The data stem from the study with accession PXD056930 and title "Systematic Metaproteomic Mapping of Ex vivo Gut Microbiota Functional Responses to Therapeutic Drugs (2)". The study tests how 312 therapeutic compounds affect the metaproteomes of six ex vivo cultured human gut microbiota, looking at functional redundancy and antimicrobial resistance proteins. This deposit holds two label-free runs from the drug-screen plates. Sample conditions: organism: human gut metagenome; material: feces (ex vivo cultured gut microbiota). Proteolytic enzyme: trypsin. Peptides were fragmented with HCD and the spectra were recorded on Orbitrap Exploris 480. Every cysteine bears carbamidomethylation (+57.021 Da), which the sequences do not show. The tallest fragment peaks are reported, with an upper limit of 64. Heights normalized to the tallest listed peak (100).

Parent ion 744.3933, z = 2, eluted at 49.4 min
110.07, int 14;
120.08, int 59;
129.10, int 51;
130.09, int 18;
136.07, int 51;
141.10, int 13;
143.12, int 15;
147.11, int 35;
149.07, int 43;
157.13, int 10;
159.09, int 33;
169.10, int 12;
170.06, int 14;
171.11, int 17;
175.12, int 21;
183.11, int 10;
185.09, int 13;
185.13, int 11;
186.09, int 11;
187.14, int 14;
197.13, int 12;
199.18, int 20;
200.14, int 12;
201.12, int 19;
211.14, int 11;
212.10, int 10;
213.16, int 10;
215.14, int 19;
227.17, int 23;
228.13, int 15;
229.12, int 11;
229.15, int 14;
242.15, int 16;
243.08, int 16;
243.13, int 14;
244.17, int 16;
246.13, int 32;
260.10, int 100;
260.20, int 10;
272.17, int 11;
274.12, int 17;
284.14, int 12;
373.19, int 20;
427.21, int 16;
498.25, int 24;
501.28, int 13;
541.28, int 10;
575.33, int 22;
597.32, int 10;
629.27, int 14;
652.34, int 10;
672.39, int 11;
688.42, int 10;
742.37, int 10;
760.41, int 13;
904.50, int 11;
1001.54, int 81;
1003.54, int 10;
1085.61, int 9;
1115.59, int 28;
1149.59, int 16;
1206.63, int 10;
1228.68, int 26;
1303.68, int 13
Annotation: 147.11: y(1) +K | 260.20: y(2) +L | 575.33: y(5) +SDL | 688.42: y(6) +I | 904.50: y(8) +SE | 1001.54: y(9) +P | 501.28: y(9)++ | 1115.59: y(10) +N | 1228.68: y(11) +L | 260.10: b(2) +MQ | 373.19: b(3) +L | 129.10: y(1)-H2O | 130.09: y(1)-NH3 | 243.08: b(2)-NH3 | 427.21: int. PSEI
Candidate: MQLNPSEISDLLK (prob. 75%); alternatively MQLNPSEISDLIK (prob. 25%)
These differ only by I and L, which have the same mass.
Observed mass: 1486.772 Da